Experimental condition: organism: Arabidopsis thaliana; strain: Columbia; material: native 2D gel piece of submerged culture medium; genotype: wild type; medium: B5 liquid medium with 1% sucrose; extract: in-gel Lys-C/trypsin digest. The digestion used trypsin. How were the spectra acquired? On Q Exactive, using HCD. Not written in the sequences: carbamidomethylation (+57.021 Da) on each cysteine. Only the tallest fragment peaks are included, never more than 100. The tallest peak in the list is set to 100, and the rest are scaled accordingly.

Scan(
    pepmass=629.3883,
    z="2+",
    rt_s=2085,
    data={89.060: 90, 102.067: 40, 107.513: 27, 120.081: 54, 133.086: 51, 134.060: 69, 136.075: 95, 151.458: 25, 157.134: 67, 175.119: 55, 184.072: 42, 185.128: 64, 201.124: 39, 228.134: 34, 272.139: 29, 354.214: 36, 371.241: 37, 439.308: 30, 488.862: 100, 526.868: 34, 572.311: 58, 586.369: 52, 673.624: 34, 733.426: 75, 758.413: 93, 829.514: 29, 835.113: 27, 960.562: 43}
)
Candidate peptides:
* ALLNLFAVQLR (confident)
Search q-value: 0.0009
Order not fixed by the main ion series: A1-L2, N4-F6, A7-L10
Labelled peaks:
157.134 a_2
185.128 b_2
175.119 y_1
120.081 Imm-F
586.369 y_5
960.562 y_8